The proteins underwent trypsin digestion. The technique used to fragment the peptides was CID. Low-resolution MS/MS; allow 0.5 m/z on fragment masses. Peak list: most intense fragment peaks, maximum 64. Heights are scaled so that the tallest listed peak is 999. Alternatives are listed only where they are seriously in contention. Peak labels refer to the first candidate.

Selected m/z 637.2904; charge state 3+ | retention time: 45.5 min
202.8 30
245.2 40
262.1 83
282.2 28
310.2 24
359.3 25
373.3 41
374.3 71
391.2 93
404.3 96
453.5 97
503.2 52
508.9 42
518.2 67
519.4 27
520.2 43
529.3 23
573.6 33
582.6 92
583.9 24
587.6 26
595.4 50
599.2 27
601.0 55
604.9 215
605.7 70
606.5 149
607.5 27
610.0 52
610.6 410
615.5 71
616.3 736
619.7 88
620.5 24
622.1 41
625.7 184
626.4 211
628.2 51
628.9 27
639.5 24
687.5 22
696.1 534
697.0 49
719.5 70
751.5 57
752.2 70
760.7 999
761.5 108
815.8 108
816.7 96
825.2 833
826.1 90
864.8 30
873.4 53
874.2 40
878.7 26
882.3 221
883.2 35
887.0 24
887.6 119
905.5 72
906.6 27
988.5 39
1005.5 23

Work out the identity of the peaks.
404.3	y3 +KTR
606.5	y5 +SD
719.5	y6 +I
905.5	y7 +W
453.5	y7^2+
582.6	y9^2+ +EE
639.5	y10^2+ +N
696.1	y11^2+ +I
760.7	y12^2+ +E
825.2	y13^2+ +E
882.3	y14^2+ +N
262.1	b2 +M[+15.9949]N
391.2	b3 +E
520.2	b4 +E
1005.5	b8
616.3	b5-NH3
607.5	y5 isotope
906.6	y7 isotope

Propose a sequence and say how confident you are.
1) M[+15.9949]NEEINEEWISDKTR (99%)

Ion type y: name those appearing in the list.
y3, y5, y6, y7, y9, y10, y11, y12, y13 and y14.

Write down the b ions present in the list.
b2, b3, b4 and b8.

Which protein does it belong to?
NADH-ubiquinone oxidoreductase 75 kDa subunit, mitochondrial (CGI_10021398, K1RIT6), residues 283 to 297 (shared; other genes: 2).

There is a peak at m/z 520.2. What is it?
That peak, m/z 520.2, is b4: the first 4 residues (MNEE), charge 1+.